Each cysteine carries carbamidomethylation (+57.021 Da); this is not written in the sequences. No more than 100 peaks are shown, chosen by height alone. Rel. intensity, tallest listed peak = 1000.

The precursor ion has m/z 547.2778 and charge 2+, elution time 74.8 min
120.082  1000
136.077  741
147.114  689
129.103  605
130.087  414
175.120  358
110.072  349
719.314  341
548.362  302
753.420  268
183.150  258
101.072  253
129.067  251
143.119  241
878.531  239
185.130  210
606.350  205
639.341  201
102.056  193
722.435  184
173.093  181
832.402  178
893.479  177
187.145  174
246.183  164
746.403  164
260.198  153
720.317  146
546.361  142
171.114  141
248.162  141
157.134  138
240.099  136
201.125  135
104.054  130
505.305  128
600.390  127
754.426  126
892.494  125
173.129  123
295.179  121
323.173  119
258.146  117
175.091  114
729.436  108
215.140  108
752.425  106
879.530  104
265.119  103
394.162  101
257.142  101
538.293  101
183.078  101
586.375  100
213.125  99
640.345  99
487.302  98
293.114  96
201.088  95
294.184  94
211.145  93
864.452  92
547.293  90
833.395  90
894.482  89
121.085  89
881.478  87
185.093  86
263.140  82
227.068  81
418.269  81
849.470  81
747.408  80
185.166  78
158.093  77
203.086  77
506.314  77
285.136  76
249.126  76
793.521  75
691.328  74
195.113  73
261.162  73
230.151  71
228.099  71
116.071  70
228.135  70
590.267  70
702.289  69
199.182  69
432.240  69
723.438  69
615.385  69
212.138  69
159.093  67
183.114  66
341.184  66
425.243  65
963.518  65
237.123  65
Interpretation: [Acetyl]-SDPITYEVK 99%
Precursor error: +6.5 ppm
Cleavages seen: 6 of 8
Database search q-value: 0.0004
Protein's organism: Candida albicans
Stretches of unproven order: S1-D2, Y6-E7
Labelled peaks:
136.077  imm(Y)
147.114  y1
129.103  y1-18
130.087  y1-17
639.341  y5
102.056  a1
246.183  y2
752.425  y6
394.162  internal TYE
538.293  y4
640.345  y5 isotope
227.068  b2-18
849.470  y7
425.243  y7^2+

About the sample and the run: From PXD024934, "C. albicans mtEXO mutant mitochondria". The material is from Candida albicans. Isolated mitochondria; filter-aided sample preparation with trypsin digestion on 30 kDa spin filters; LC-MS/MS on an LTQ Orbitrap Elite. Conditions of this sample: material: isolated mitochondria; extract: FASP trypsin digest. Digest: trypsin. Instrument and fragmentation method: LTQ Orbitrap Elite, HCD.